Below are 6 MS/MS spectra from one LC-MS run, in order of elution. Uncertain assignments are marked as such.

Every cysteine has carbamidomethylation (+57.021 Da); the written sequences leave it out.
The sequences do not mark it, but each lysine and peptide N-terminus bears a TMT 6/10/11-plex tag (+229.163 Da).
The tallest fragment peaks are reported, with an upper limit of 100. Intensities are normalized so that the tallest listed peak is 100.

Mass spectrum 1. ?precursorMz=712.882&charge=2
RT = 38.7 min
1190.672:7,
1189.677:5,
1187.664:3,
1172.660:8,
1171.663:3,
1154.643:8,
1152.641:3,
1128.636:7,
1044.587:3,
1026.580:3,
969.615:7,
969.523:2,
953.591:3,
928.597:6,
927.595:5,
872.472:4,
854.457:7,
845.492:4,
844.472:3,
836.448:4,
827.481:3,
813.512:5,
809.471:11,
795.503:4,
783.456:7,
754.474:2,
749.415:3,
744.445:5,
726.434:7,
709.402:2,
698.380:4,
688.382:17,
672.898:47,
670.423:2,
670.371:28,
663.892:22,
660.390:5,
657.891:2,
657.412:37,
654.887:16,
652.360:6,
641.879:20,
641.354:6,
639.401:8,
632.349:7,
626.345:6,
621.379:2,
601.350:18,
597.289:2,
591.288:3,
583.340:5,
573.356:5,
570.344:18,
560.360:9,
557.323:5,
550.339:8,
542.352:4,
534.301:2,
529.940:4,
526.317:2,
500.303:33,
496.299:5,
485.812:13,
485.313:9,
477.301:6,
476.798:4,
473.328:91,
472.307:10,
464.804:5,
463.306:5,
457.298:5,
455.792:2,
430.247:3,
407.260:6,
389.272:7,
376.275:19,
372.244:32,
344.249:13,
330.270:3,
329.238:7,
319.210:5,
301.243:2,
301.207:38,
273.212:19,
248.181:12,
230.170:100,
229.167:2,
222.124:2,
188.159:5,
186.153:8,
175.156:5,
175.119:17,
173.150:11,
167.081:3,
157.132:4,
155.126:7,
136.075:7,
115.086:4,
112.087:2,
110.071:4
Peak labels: 376.275 (y1 +K) | 473.328 (y2 +P) | 560.360 (y3 +S) | 657.412 (y4 +P) | 301.207 (b1 +A) | 372.244 (b2 +A) | 500.303 (b3 +Q) | 601.350 (b4 +T) | 542.352 (y3-H2O) | 639.401 (y4-H2O) | 726.434 (y5-H3PO4) | 827.481 (y6-H3PO4) | 1026.580 (y8-H3PO4) | 583.340 (b4-H2O) | 670.371 (b5-H3PO4) | 854.457 (b7-H3PO4) | 273.212 (a1) | 344.249 (a2) | 472.307 (a3) | 573.356 (a4) | 663.892 (precursor-H3PO4++) | 230.170 (tag ion)
Proposed sequence: AAQTS[+79.9663]PSPK
Confidence in the match: 0.95
Runners-up: nothing close
Elemental formula: C53[13C]8H104N13[15N]2O21P
From protein: ATP synthase F(1) complex subunit beta, mitochondrial (ATP5F1B, P06576)
Residues: 47-55
Organism: Homo sapiens

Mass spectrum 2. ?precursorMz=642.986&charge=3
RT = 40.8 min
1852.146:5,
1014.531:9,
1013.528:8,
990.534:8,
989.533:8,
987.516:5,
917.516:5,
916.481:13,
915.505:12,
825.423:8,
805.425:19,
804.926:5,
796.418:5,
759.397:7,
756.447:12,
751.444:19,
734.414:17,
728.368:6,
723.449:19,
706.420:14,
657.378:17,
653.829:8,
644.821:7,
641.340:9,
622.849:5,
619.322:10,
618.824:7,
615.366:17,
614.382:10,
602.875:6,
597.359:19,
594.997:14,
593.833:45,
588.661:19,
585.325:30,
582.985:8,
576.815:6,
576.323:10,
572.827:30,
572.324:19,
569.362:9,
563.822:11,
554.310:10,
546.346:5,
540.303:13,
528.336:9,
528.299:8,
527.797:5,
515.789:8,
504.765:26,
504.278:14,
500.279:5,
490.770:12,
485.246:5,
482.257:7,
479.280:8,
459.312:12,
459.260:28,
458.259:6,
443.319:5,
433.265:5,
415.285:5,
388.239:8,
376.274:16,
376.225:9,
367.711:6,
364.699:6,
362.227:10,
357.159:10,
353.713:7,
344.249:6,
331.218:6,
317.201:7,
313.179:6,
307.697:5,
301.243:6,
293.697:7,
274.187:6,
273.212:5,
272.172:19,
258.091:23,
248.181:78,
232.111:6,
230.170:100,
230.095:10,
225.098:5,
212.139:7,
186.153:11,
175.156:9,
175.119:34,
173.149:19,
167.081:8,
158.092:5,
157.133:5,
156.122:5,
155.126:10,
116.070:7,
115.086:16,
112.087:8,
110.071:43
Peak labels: 376.274 (y1 +K) | 614.382 (b3 +VRE) | 307.697 (b3++) | 751.444 (b4 +H) | 376.225 (b4++) | 504.765 (b6++ +PC) | 554.310 (b7++ +V) | 618.824 (b8++ +E) | 459.312 (y2-CH4SO) | 597.359 (b3-NH3) | 734.414 (b4-NH3) | 367.711 (b4-NH3++) | 301.243 (a1) | 723.449 (a4) | 110.071 (H immonium) | 112.087 (R-NH3 immonium) | 230.170 (tag ion) | 619.322 (b8++ M+1)
Proposed sequence: VREHPCVES[+79.9663]M[+15.9949]K with an M+1 precursor
Confidence in the match: 0.40
Runners-up: nothing close

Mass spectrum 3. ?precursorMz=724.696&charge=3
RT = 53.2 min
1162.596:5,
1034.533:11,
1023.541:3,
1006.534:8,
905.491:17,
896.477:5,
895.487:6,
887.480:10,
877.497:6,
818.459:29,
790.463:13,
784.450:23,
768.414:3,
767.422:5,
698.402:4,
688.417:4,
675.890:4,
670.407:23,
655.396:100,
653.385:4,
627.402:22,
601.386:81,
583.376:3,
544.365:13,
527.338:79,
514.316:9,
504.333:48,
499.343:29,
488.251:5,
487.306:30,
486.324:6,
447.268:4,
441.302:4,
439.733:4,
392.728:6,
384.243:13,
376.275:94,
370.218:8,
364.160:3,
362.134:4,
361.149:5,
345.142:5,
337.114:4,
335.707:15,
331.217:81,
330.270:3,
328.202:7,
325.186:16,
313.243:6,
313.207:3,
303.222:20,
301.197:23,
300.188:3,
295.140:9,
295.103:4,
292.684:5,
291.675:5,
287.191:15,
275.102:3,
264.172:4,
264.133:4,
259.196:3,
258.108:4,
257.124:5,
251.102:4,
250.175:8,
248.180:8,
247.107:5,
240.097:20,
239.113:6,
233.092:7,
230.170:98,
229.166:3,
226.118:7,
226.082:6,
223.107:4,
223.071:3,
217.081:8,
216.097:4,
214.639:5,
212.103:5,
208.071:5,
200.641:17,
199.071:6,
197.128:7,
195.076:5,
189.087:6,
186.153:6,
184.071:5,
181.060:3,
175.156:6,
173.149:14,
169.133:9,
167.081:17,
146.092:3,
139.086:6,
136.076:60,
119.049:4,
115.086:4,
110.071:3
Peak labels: 376.275 (y1 +K) | 504.333 (y2 +Q) | 601.386 (y3 +P) | 301.197 (y3++) | 331.217 (b1 +T) | 527.338 (b3 +PV) | 655.396 (b4 +Q) | 818.459 (b5 +Y) | 905.491 (b6 +S) | 486.324 (y2-H2O) | 487.306 (y2-NH3) | 583.376 (y3-H2O) | 292.684 (y3-NH3++) | 670.407 (y4-H3PO4) | 335.707 (y4-H3PO4++) | 784.450 (y5-H3PO4) | 392.728 (y5-H3PO4++) | 887.480 (b6-H2O) | 303.222 (a1) | 499.343 (a3) | 627.402 (a4) | 790.463 (a5) | 877.497 (a6) | 169.133 (int PV-CO) | 197.128 (int PV) | 216.097 (int SQ) | 223.107 (int YS-CO) | 226.118 (int PQ) | 233.092 (int YS-H2O) | 251.102 (int YS) | 257.124 (int QQ) | 325.186 (int PVQ) | 488.251 (int PVQY) | 136.076 (Y immonium) | 230.170 (tag ion)
Proposed sequence: TPVQYSQQQNS[+79.9663]PQK with an M+1 precursor
Confidence in the match: 0.98
Runners-up: nothing close
Elemental formula: C85[13C]8H150N23[15N]2O32P
From protein: Proliferation marker protein Ki-67 (MKI67, P46013)
Residues: 347-360
Organism: Homo sapiens

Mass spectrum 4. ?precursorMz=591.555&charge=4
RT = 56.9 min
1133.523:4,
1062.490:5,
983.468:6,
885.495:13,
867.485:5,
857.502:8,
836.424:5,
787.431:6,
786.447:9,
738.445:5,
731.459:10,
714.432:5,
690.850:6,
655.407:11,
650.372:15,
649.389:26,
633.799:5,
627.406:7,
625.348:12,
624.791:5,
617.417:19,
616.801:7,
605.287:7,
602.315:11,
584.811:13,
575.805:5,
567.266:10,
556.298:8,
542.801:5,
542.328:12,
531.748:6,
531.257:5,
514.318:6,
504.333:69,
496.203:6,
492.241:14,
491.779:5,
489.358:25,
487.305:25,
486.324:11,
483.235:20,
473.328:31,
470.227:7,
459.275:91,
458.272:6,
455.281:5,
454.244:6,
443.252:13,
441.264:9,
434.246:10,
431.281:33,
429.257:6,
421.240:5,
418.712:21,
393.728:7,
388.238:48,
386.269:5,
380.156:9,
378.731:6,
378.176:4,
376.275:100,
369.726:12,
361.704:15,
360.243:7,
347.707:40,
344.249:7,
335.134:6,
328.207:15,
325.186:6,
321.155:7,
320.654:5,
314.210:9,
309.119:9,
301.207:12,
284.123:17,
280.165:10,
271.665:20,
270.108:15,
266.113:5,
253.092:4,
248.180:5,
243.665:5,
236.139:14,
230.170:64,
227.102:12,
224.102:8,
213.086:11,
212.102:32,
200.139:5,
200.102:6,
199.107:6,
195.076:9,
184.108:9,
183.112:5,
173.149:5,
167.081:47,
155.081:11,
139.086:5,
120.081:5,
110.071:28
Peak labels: 376.275 (y1 +K) | 504.333 (y2 +Q) | 617.417 (y3 +I) | 731.459 (y4 +N) | 386.269 (b1 +R) | 320.654 (b3++ +S[+79.9663]S) | 983.468 (b6 +ITE) | 492.241 (b6++) | 605.287 (b8++ +PE) | 633.799 (b9++ +G) | 486.324 (y2-H2O) | 487.305 (y2-NH3) | 714.432 (y4-NH3) | 542.328 (b3-H3PO4) | 271.665 (b3-H3PO4++) | 655.407 (b4-H3PO4) | 328.207 (b4-H3PO4++) | 836.424 (b5-H2O) | 378.731 (b5-H3PO4++) | 418.712 (b5-H2O++) | 885.495 (b6-H3PO4) | 443.252 (b6-H3PO4++) | 483.235 (b6-H2O++) | 491.779 (b7-H3PO4++) | 556.298 (b8-H3PO4++) | 584.811 (b9-H3PO4++) | 624.791 (b9-H2O++) | 690.850 (b11-H3PO4++) | 266.113 (int PEG-H2O) | 270.108 (int GPN[+0.9840]) | 284.123 (int PEG) | 325.186 (int PNI) | 496.203 (int PEGPN[+0.9840]) | 230.170 (tag ion)
Proposed sequence: RS[+79.9663]SITEPEGPN[+0.9840]GPNIQK
Confidence in the match: 0.80
Runners-up: RSS[+79.9663]ITEPEGPNGPNIQK with an M+1 precursor, probability 0.05
From protein: Apoptosis-stimulating of p53 protein 2 (TP53BP2, Q13625)
Residues: 735-751
Organism: Homo sapiens

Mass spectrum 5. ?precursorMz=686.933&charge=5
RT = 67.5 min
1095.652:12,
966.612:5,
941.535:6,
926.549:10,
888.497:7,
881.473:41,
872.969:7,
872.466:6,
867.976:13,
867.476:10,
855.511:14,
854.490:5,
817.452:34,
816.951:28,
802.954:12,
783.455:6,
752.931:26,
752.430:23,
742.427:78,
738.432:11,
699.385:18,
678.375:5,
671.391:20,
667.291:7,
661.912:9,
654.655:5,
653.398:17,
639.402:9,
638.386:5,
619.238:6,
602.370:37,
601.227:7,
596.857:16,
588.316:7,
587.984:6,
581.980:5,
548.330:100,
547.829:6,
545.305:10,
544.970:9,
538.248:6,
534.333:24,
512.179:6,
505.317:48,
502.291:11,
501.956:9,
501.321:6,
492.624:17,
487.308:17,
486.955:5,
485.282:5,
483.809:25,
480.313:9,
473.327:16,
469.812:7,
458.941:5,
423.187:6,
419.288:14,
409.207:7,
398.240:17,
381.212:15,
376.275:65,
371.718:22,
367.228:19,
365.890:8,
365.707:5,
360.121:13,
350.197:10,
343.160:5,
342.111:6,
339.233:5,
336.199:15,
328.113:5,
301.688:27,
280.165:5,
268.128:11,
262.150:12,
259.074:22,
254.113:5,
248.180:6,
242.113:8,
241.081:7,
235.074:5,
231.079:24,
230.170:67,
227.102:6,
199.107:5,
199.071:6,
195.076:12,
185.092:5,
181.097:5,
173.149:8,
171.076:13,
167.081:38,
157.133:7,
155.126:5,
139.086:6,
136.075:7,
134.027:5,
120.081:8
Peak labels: 376.275 (y1 +K) | 505.317 (y2 +E) | 602.370 (y3 +P) | 301.688 (y3++) | 367.228 (b1 +H) | 480.313 (b2 +I) | 419.288 (b3++ +K) | 966.612 (b4 +E) | 483.809 (b4++) | 1095.652 (b5 +E) | 548.330 (b5++) | 365.890 (b5+++) | 596.857 (b6++ +P) | 398.240 (b6+++) | 653.398 (b7++ +L) | 487.308 (y2-H2O) | 671.391 (y4-H3PO4) | 336.199 (y4-H3PO4++) | 742.427 (y5-H3PO4) | 371.718 (y5-H3PO4++) | 855.511 (y6-H3PO4) | 926.549 (y7-H3PO4) | 752.430 (b9-H3PO4++) | 816.951 (b10-H3PO4++) | 881.473 (b11-H3PO4++) | 339.233 (a1) | 199.107 (int EP-CO) | 227.102 (int EP) | 230.170 (tag ion) | 752.931 (b9-H3PO4++ M+1) | 817.452 (b10-H3PO4++ M+1)
Proposed sequence: HIKEEPLS[+79.9663]EEEPCTSTAIAS[+79.9663]PEK with an M+1 precursor
Confidence in the match: 0.95
Runners-up: nothing close
Elemental formula: C133[13C]12H238N31[15N]3O54P2S
From protein: Nucleolar protein 58 (NOP58, Q9Y2X3)
Residues: 495-517
Organism: Homo sapiens

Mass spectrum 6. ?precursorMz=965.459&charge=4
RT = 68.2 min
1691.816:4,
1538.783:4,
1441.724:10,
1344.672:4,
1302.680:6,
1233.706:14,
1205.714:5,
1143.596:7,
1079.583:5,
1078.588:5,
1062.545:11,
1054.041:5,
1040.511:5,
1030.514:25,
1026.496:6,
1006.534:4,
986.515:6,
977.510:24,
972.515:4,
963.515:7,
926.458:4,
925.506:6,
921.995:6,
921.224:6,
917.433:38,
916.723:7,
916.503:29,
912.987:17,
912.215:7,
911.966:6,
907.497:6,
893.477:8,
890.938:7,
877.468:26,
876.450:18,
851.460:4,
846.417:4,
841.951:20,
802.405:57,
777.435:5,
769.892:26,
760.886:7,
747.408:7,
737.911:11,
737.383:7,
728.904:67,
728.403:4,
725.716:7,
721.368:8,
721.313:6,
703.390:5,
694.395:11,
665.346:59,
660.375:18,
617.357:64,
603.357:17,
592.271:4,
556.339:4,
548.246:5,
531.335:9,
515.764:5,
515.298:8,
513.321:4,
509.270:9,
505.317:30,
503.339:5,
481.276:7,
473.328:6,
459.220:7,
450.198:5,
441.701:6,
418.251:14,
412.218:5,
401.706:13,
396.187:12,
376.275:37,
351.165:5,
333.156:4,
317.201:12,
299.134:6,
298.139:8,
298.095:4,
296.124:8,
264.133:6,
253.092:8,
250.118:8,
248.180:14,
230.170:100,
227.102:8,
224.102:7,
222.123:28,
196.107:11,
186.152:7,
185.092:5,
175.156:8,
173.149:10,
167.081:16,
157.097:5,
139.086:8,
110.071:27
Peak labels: 376.275 (y1 +K) | 505.317 (y2 +E) | 665.346 (y3 +C) | 802.405 (y4 +H) | 401.706 (y4++) | 917.433 (y5 +D) | 459.220 (y5++) | 1030.514 (y6 +I) | 515.764 (y6++) | 1143.596 (y7 +I) | 1344.672 (y9 +SN) | 1441.724 (y10 +P) | 721.368 (y10++) | 1538.783 (y11 +P) | 769.892 (y11++) | 317.201 (b1 +S) | 418.251 (b2 +T) | 531.335 (b3 +L) | 660.375 (b4 +E) | 747.408 (b5 +S) | 876.450 (b6 +E) | 1233.706 (b7 +K) | 617.357 (b7++) | 694.395 (b9++ +PG) | 890.938 (b12++ +S[+79.9663]PE) | 926.458 (b13++ +A) | 1026.496 (b15++ +AE) | 760.886 (y11-H2O++) | 513.321 (b3-H2O) | 728.904 (b10-H3PO4++) | 777.435 (b11-H3PO4++) | 841.951 (b12-H3PO4++) | 877.468 (b13-H3PO4++) | 912.987 (b14-H3PO4++) | 977.510 (b15-H3PO4++) | 503.339 (a3) | 1205.714 (a7) | 157.097 (int PS-CO) | 167.081 (int PS-H2O) | 185.092 (int PS) | 227.102 (int PE) | 253.092 (int DH) | 298.095 (int HC) | 298.139 (int PEA) | 299.134 (int PSN) | 396.187 (int PPSN) | 412.218 (int PSNI) | 509.270 (int PPSNI) | 110.071 (H immonium) | 230.170 (tag ion)
Proposed sequence: STLESEKPGS[+79.9663]PEAAETS[+79.9663]PPSNIIDHCEK with an M+1 precursor
Confidence in the match: 0.90
Runners-up: STLESEKPGS[+79.9663]PEAAET[+79.9663]SPPSNIIDHCEK with an M+1 precursor, probability 0.10
Elemental formula: C149[13C]12H262N37[15N]3O62P2S
From protein: Remodeling and spacing factor 1 (RSF1, Q96T23)
Residues: 613-640
Organism: Homo sapiens

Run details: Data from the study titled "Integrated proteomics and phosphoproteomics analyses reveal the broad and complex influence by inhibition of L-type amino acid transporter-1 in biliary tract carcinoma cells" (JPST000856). Taxon: Homo sapiens. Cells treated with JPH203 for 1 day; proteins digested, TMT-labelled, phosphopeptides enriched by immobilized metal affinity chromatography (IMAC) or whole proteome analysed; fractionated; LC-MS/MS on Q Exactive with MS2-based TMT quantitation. The sample: strain: HuCCT1; material: biliary tract cancer cells; extract: IMAC phosphopeptide enrichment. Digestion of the proteins employed trypsin. Instrument for these spectra: Q Exactive.